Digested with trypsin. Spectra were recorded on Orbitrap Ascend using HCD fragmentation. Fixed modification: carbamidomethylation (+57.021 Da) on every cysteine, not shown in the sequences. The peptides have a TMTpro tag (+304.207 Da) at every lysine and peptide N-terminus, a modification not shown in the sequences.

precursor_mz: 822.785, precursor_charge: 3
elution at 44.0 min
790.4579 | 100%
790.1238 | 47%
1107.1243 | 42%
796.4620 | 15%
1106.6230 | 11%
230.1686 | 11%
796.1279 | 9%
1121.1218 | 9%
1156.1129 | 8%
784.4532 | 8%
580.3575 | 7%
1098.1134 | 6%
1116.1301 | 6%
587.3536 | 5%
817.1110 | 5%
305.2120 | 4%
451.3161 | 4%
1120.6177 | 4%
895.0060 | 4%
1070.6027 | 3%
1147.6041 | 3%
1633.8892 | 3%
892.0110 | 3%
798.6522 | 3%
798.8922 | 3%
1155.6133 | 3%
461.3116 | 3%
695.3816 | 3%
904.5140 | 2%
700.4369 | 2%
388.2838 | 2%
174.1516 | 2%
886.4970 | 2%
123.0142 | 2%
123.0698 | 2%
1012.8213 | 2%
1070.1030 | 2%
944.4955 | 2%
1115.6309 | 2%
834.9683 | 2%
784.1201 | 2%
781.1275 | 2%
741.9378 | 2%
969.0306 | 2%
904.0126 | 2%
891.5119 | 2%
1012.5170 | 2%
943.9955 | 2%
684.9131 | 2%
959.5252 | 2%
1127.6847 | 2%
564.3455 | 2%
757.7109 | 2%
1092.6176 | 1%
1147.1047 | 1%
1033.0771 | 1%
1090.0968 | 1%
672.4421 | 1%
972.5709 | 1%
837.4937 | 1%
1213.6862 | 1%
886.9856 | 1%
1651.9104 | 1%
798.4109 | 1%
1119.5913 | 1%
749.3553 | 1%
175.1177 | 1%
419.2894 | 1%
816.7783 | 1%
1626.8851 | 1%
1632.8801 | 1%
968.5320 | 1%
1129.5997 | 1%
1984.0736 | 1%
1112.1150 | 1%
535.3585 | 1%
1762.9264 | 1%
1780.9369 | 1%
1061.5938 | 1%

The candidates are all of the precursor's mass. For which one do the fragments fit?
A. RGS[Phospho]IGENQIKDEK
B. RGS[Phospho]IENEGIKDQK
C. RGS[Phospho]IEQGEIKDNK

RGS[Phospho]IGENQIKDEK (A).

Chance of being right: 0.99
Matched peaks:
305.2120	cleaved tag
451.3161	y1
461.3116	b1
564.3455	y4++
580.3575	y2
587.3536	b3-H3PO4
684.9131	y6++
695.3816	y3
700.4369	b4-H3PO4
741.9378	y7++
790.1238	prec-H3PO4+++
790.4579	internal-IKDE
798.4109	b4
816.7783	prec-H2O+++
817.1110	prec-NH3+++
834.9683	y9++
837.4937	b10-H3PO4++
891.5119	y10++
892.0110	y10++ iso1
895.0060	b11-H3PO4++
943.9955	b11++
944.4955	b11++ iso1
959.5252	b12-H3PO4++
1127.6847	y4
1651.9104	y9-NH3